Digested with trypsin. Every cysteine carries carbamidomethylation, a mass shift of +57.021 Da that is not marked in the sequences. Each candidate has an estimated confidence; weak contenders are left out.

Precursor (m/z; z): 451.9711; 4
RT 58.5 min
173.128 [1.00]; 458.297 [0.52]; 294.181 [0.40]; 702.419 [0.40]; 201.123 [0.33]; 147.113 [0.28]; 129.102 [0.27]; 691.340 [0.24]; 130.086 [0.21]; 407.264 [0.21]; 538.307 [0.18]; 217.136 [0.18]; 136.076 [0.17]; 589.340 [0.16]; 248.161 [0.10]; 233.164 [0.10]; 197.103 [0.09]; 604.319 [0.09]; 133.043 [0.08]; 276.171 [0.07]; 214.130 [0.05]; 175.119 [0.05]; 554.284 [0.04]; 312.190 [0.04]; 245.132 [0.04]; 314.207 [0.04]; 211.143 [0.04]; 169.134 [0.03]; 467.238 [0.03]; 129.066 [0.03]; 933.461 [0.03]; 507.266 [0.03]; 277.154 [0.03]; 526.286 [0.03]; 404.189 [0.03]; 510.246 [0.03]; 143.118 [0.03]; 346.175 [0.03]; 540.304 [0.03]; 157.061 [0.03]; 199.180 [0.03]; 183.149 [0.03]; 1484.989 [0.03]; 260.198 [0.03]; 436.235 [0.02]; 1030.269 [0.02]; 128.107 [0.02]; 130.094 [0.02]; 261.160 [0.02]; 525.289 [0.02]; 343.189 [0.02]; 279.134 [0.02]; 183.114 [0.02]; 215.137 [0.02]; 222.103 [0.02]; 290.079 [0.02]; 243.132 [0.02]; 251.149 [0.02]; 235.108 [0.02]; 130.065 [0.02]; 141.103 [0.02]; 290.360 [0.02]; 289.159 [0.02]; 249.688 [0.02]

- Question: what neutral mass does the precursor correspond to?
  Neutral mass: 1803.855 Da; formula: (m/z − 1.00728) × 4.

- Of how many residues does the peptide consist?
  15 residues.

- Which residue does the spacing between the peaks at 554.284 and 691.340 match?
  The two peaks differ by 137.056; this matches histidine (H), residue mass 137.059.

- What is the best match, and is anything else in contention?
  #1 GRPGWHIECSSMIFK - 0.99

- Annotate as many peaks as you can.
  y1 147.113; y2 294.181; y3 407.264; y4 538.307; b2 214.130; b5 554.284; b6 691.340; b6^2 346.175; b8 933.461; b8^2 467.238; y1-H2O 129.102; y1-NH3 130.086; y2-H2O 276.171; y2-NH3 277.154; b2-NH3 197.103; a5 526.286; C(cam) immonium 133.043